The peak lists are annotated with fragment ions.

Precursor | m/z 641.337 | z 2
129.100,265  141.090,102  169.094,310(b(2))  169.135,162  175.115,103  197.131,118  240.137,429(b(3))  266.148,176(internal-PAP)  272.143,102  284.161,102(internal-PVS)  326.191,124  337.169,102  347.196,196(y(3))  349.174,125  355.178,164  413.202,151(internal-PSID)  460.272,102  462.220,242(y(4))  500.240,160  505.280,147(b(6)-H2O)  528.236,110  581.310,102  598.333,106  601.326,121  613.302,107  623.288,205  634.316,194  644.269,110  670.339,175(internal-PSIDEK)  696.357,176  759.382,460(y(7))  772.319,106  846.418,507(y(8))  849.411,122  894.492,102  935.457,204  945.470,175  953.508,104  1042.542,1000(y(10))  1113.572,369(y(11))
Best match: APAPVSPSIDEKA
ID confidence: secure, 99%
Chemical formula: C56H92N14O20; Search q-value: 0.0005; Measured neutral mass: 1280.659 Da

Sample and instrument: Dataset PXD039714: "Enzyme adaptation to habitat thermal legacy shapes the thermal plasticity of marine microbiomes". Sample details: organism: marine sediment microbial community; material: marine sediment proteome. The proteins were cleaved with trypsin. The experiment used TripleTOF 5600 as its mass spectrometer.